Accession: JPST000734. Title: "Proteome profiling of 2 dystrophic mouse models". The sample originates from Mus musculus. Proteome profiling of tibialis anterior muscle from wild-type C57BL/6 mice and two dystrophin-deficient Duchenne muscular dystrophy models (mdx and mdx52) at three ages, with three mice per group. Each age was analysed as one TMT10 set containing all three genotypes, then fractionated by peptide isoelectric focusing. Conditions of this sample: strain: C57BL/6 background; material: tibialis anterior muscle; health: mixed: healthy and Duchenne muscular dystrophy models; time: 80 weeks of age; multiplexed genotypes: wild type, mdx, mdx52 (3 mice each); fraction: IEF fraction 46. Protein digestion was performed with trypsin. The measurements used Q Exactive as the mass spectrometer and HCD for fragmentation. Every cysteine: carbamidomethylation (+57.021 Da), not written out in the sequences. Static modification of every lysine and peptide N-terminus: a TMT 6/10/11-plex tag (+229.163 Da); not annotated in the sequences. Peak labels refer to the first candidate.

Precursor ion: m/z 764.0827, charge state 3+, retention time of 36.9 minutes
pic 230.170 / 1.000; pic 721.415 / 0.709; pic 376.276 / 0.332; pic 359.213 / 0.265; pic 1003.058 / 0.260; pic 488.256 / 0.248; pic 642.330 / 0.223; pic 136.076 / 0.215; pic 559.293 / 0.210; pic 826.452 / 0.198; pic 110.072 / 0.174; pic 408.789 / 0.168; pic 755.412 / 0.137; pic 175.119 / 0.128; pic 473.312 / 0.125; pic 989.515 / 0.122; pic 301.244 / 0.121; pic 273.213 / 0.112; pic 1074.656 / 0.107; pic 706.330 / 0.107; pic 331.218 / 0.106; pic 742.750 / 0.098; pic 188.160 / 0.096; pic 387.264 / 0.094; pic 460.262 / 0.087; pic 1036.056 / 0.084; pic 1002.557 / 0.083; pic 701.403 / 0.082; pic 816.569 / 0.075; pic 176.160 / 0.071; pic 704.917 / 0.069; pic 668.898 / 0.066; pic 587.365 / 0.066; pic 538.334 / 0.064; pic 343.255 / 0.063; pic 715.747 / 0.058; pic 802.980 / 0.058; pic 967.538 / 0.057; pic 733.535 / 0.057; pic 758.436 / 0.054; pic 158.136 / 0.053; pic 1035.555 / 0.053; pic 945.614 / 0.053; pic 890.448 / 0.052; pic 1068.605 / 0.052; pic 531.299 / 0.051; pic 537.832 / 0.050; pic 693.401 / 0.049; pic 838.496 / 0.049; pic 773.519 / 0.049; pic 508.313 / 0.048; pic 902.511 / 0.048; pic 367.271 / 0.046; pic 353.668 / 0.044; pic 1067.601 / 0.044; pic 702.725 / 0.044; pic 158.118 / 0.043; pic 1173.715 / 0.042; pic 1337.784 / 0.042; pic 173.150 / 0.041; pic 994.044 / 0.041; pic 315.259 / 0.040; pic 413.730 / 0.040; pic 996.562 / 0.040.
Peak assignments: y1 +K at 376.276, y2 +K at 733.535, y2++ at 367.271, b1 +E at 359.213, b2 +E at 488.256, b3 +A at 559.293, b4 +M(ox) at 706.330, b6 +IA at 890.448, y3-CH4SO at 816.569, y4-CH4SO at 945.614, y5-CH4SO at 1074.656, b4-CH4SO at 642.330, b5-CH4SO at 755.412, b6-CH4SO at 826.452, b7-CH4SO at 989.515, a1 at 331.218, a2 at 460.262, a3 at 531.299, precursor-CH4SO+++ at 742.750, Y immonium at 136.076, intact tag at 230.170
What it could be:
1. EEAM(ox)IAYVEEM(ox)KK - 99%
Mods: oxidation on M4 and oxidation on M11
Protein: Acyl-CoA-binding domain-containing protein 5 (Acbd5, Q5XG73)
Taxon: Mus musculus
Measured neutral mass: 2289.226 Da
Order not shown by the fragments: I5-A6, Y7-M11